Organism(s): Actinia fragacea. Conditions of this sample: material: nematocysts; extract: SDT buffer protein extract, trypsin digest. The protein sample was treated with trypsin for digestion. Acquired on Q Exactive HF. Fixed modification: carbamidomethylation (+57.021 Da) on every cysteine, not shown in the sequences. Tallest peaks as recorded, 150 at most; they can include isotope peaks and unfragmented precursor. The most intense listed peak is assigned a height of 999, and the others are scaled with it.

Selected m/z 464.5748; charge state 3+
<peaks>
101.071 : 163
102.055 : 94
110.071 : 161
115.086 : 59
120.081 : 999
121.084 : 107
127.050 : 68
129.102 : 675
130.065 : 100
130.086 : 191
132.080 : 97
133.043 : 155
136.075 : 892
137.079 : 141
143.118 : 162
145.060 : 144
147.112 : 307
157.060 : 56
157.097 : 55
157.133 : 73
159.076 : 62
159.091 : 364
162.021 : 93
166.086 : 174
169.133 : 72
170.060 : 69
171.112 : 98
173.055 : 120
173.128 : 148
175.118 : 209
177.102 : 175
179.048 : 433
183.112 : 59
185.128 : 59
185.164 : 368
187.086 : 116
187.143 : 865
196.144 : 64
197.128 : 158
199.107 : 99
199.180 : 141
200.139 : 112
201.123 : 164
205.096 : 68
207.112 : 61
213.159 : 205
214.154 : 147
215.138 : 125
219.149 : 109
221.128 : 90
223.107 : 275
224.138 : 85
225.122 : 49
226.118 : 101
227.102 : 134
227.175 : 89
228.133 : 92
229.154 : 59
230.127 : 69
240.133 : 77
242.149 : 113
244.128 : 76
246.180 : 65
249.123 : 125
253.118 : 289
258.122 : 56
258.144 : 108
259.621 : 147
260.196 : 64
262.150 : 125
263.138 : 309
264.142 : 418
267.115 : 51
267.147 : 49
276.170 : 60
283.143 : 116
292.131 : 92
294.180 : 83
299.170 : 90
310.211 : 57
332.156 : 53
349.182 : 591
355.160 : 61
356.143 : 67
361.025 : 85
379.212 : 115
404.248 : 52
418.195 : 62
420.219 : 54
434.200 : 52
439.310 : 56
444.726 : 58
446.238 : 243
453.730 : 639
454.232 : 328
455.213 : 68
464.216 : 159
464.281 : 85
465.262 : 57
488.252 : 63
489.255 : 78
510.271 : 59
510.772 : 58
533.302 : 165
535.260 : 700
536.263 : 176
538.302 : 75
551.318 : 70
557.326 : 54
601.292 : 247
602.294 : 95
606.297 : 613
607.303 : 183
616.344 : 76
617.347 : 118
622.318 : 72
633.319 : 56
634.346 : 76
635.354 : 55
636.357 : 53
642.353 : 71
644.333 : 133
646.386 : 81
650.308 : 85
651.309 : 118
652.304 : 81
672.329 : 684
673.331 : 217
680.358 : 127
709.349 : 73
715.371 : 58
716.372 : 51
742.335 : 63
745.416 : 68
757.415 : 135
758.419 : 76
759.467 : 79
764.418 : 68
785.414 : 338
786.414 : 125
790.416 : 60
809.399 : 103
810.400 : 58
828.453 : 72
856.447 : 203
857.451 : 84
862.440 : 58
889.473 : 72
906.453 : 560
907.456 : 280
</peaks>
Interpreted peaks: {"147.11": "y1 +K", "404.25": "y3 +KE", "551.32": "y4 +F", "680.36": "y5 +E", "809.40": "y6 +E", "906.45": "y7 +P", "453.73": "y7^2+", "510.27": "y8^2+ +L", "173.06": "b2 +DG", "129.10": "y1-H2O", "130.09": "y1-NH3", "258.14": "y2-H2O", "533.30": "y4-H2O", "444.73": "y7-H2O^2+", "355.16": "b4-H2O", "145.06": "a2", "244.13": "a3", "102.06": "E immonium", "120.08": "F immonium", "121.08": "F immonium isotope", "454.23": "y7^2+ isotope", "510.77": "y8^2+ isotope", "810.40": "y6 isotope", "907.46": "y7 isotope"}
ID: DGVTLPEEFKEK, probability 0.99
PTMs: none
Molecular formula: C62H98N14O22
Mass error: +3.3 ppm
Backbone bonds with an ion: 8 of 11
From protein: UPF0577 protein KIAA1324-like (LOC116307539, A0A6P8JA27)
Residues: 874-885